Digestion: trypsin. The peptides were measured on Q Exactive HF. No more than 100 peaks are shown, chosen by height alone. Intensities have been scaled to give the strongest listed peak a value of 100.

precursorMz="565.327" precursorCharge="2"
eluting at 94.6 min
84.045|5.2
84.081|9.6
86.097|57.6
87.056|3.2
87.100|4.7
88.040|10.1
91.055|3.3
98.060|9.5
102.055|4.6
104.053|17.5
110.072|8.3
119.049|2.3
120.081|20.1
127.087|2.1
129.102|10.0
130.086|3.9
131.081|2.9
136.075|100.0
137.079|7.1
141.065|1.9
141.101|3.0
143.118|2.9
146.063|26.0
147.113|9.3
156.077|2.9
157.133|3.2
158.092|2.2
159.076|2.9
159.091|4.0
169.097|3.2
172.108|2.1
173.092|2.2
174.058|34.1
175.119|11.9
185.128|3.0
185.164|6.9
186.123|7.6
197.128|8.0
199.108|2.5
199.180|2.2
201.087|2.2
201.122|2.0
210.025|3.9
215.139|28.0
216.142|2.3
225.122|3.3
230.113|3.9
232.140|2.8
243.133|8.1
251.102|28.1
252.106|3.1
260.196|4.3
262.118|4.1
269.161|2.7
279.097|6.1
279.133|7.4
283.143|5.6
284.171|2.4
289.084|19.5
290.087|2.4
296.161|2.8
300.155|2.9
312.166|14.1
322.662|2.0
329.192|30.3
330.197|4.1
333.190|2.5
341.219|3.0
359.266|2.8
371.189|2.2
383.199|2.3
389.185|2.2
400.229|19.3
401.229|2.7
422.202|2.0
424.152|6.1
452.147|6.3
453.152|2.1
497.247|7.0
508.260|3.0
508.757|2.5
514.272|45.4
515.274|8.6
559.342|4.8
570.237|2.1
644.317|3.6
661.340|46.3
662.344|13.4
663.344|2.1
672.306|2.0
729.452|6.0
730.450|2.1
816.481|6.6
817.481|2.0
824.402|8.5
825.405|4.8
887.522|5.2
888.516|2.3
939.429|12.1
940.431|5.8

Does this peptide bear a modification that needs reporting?
Modifications to report: none.

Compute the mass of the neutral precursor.
With 1.00728 as the proton mass, (m/z − 1.00728) × 2 = 1128.639 Da.

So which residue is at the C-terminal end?
Lysine, i.e. K.

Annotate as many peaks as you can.
y1 +K (147.11), y2 +I (260.20), y3 +V (359.27), y5 +AE (559.34), y7 +GL (729.45), y8 +S (816.48), y9 +A (887.52), b2 +EL (243.13), y1-H2O (129.10), y1-NH3 (130.09), y8-NH3++ (400.23), b2-H2O (225.12), b3-H2O (296.16), b4-H2O (383.20), a1 (102.06), a2 (215.14), internal AEV (300.16), internal GLAE (371.19), imm. E-H2O (84.05), imm. K-NH3 (84.08), imm. L/I (86.10), imm. L/I isotope (87.10), a2 isotope (216.14), y7 isotope (730.45), y8 isotope (817.48)

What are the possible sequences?
ELASGLAEVIK (prob. 0.99)

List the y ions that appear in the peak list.
y1, y2, y3, y5, y7, y8 and y9.

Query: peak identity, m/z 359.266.
m/z 359.266 is y3: the last 3 residues (VIK), charge 1+.

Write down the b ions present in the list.
b2.